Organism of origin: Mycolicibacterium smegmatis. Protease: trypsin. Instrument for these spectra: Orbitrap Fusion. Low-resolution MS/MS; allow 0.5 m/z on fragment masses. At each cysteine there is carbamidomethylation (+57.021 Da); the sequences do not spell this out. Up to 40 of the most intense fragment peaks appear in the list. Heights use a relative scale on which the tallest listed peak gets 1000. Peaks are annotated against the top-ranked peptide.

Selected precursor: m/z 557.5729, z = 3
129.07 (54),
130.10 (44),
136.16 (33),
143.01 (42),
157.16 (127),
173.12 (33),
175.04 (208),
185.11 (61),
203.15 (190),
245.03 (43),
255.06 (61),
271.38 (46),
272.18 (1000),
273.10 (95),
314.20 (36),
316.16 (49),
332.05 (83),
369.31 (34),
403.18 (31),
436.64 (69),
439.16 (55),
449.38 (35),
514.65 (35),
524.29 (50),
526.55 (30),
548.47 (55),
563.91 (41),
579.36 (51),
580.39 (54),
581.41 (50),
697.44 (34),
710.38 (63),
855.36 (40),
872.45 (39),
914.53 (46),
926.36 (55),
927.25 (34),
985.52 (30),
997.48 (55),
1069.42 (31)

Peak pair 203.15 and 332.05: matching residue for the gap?
The interval measures 128.90 and matches glutamate (E), residue mass 129.04.

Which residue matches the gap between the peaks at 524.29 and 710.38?
The gap amounts to 186.09; the matching residue is tryptophan (W) at residue mass 186.08.

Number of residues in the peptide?
Residues: 15.

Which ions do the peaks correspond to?
272.18,y2+
524.29,y4+
710.38,y5+
1069.42,y8+
563.91,y9++
203.15,b2+
332.05,b3+
403.18,b4+
157.16,y1-H2O+
185.11,b2-H2O+
314.20,b3-H2O+
175.04,y1+ or a2+

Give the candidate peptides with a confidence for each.
SDEAAAGTEEWHDPR (prob. 0.99)

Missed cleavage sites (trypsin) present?
Missed cleavages: none.

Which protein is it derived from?
Beta-ketoadipyl CoA thiolase (MSMEG_5273, A0R2Y1), residues 146 to 160.

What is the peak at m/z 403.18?
The ion at m/z 403.18 is b4+, corresponding to the first 4 residues (SDEA), charge 1+.

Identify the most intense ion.
m/z 272.18 is assigned as y2+, that is, the last 2 residues (PR), charge 1+.